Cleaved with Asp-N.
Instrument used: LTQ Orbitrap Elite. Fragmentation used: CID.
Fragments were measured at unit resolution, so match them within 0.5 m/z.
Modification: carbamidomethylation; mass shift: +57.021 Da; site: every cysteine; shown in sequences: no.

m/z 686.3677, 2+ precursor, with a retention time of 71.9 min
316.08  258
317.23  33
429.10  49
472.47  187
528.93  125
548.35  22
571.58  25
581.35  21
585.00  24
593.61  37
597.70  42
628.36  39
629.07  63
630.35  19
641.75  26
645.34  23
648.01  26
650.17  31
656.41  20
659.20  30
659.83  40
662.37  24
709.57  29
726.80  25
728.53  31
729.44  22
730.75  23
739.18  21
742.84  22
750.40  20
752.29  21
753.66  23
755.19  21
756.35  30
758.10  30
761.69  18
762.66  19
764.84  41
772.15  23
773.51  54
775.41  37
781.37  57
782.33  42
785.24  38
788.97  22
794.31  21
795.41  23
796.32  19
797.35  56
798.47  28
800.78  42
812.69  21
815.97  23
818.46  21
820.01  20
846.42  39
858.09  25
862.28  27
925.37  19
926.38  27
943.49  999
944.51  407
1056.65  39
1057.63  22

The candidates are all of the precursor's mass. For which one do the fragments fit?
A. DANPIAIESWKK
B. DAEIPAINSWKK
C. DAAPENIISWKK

B - DAEIPAINSWKK.

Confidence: high, 99%
Fragment matches:
* 316.08 = b3
* 429.10 = b4
* 472.47 = y8^2
* 528.93 = y9^2
* 548.35 = y4
* 645.34 = y5-NH3
* 662.37 = y5
* 775.41 = y6
* 846.42 = y7
* 943.49 = y8
* 944.51 = y8 isotope
* 1056.65 = y9
* 1057.63 = y9 isotope